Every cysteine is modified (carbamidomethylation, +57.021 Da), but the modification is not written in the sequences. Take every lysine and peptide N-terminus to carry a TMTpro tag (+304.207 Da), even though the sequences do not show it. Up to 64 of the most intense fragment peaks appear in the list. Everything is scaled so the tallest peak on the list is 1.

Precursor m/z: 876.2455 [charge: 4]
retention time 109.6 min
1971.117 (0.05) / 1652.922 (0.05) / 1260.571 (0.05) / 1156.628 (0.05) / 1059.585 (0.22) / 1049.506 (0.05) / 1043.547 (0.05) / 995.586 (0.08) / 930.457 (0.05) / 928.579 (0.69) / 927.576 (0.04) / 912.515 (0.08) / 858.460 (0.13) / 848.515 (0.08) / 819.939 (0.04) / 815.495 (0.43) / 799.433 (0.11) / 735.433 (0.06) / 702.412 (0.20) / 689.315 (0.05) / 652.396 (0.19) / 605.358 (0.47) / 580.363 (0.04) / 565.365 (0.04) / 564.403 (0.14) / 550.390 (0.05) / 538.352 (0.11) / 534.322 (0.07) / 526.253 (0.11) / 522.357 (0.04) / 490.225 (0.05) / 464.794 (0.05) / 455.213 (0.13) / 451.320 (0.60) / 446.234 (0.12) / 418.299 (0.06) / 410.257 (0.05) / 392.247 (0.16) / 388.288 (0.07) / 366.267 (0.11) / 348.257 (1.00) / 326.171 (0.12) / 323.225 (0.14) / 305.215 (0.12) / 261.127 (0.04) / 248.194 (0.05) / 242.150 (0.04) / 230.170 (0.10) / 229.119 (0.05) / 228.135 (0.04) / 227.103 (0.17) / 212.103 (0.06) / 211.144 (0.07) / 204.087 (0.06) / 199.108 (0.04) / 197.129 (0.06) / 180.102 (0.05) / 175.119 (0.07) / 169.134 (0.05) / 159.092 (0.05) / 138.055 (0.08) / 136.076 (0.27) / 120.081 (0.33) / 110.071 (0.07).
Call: AASAPLLPEVEAYLQLLM[+15.9949]VIFLM[+15.9949]NSK (probable)
Modifications: oxidation on M18 and oxidation on M23
Theoretical neutral mass: 3500.9524 Da
Mass error: +0.1 ppm
Explained intensity: 71%
Bonds covered: 12 of 25
Taxon: Rattus norvegicus
Residues the ladder does not order: A1-S3, P8-L16, L17-I20
Interpreted peaks:
348.26 → a1
928.58 → b7
451.32 → y1
605.36 → b4
815.50 → b6
120.08 → immonium F
136.08 → immonium Y
1059.59 → y6
702.41 → b5
652.40 → y3
227.10 → int PE
455.21 → int PEVE
326.17 → int PEV
305.22 → tag ion
538.35 → y2
526.25 → int PEVEA
799.43 → y4
995.59 → y6-CH4SO
912.52 → y5
848.52 → y5-CH4SO
534.32 → b3
211.14 → int PL
735.43 → y4-CH4SO
229.12 → int EV
1971.12 → b16
689.32 → int PEVEAY
261.13 → int LM[+15.9949]
199.11 → int PE-CO
242.15 → int LQ

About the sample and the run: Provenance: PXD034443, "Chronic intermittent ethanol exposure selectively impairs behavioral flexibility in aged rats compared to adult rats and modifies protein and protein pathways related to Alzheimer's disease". The sample under study is from Rattus norvegicus. The sample: material: hippocampus; time: young adult (8 weeks old at start); tmt mix: ethanol gavage and water gavage rats; fraction: 2. The peptides result from digestion with trypsin. Spectra were acquired on Q Exactive HF.